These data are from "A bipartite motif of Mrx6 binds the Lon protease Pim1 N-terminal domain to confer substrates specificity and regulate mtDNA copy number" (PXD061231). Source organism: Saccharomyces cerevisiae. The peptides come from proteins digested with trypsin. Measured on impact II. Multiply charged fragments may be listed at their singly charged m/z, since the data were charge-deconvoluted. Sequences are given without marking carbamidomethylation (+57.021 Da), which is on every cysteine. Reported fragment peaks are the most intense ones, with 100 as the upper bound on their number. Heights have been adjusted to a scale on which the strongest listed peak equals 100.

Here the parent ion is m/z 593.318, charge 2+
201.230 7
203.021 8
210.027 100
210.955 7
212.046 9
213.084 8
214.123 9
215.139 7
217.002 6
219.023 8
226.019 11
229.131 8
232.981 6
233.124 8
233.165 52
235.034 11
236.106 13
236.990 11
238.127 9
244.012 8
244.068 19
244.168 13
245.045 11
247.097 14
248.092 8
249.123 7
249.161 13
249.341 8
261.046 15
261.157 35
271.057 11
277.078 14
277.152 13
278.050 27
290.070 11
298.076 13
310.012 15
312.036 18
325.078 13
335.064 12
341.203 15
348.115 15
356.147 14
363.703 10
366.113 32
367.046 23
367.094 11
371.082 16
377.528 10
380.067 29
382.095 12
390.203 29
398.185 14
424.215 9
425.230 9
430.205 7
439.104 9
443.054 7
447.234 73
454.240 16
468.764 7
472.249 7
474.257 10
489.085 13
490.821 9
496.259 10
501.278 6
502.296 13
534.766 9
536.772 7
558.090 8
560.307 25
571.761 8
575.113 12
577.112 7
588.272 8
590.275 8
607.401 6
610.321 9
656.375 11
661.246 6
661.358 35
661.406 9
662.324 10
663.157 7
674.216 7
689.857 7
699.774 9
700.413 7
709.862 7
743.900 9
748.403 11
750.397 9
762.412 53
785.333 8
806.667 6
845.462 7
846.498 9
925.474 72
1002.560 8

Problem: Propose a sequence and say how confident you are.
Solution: FLYTTIGSQR (99%)

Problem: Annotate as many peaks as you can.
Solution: y4 447.234; y8 925.474; y7 762.412; a2 233.165; y6 661.358; b2 261.157; y3 390.203; y5 560.307; y8-H2O++ 454.240; b3 424.215; y4-NH3 430.205

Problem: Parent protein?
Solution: Mitochondrial COX1 translation regulator PET309 (PET309, P32522), residues 108 to 117.

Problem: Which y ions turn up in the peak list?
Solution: y3, y4, y5, y6, y7 and y8.